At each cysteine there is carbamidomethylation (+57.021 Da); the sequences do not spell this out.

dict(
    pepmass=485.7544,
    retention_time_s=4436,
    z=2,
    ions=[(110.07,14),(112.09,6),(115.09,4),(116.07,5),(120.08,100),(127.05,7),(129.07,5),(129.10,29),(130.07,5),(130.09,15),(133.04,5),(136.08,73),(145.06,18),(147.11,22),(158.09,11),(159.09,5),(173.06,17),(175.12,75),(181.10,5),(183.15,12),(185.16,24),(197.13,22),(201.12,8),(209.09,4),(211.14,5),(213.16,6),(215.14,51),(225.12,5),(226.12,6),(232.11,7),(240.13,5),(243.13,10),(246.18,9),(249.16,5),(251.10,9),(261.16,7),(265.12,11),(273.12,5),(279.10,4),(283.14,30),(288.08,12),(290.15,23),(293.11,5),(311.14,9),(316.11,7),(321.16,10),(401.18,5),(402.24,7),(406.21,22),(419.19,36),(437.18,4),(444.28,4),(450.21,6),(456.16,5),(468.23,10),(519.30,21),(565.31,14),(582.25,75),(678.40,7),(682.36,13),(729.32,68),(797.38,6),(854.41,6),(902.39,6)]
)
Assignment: EYIYLNR
Confidence: 0.98
Modifications: none | Calculated mass: 969.4920 Da | Precursor error: +2.3 ppm | Explained intensity: 21% | Bond coverage: 5 of 6 | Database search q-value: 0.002 | Source protein: Angiopoietin-related protein 2 (Angptl2, Q9R045) | Location: 37-43 | Organism: Mus musculus | Precursor neutral mass: 969.494 Da | Stretches of unproven order: E1-Y2
Interpreted peaks: 175.12 -> y1, 136.08 -> Y immonium, 565.31 -> y4, 682.36 -> b5, 265.12 -> a2, 158.09 -> y1-NH3, 678.40 -> y5, 402.24 -> y3, 112.09 -> R-NH3 immonium, 293.11 -> b2

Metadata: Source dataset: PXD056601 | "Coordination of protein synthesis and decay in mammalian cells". Source organism: Mus musculus. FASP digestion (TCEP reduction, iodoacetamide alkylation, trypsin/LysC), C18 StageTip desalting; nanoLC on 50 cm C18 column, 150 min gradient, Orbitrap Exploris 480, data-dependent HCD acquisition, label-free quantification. Protein cleavage by trypsin. Instrument and fragmentation method: Orbitrap Exploris 480, HCD.